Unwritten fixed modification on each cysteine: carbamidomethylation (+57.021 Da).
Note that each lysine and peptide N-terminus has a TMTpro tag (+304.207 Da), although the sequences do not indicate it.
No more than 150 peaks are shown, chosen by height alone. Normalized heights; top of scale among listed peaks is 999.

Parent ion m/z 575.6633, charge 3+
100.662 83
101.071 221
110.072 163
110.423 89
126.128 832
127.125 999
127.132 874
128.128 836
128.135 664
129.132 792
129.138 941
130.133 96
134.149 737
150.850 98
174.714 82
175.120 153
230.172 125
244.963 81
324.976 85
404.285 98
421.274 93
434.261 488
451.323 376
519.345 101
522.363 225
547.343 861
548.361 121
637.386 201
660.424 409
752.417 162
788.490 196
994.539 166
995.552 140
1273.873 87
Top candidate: ELLQNADDAK (prob. 0.99)
PTMs: only the fixed ones
Share of listed intensity explained: 86%
Bonds covered: 8 of 9
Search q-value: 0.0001
Species: Mus musculus
Order not shown by the fragments: N5-A6
Fragment matches:
| m/z | ion |
|---|---|
| 451.323 | y1 |
| 522.363 | y2 |
| 637.386 | y3 |
| 752.417 | y4 |
| 434.261 | b1 |
| 547.343 | b2 |
| 660.424 | b3 |
| 788.490 | b4 |
| 519.345 | a2 |
| 101.071 | Imm-Q |
| 126.128 | reporter ion |
| 127.125 | reporter ion |
| 127.132 | reporter ion |
| 128.128 | reporter ion |
| 128.135 | reporter ion |
| 129.132 | reporter ion |
| 129.138 | reporter ion |
| 130.133 | reporter ion |
| 134.149 | reporter ion |

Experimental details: Biological source: Mus musculus. Conditions of this sample: material: medial prefrontal cortex. Proteolysis: trypsin. Instrument of acquisition: Orbitrap Fusion Lumos.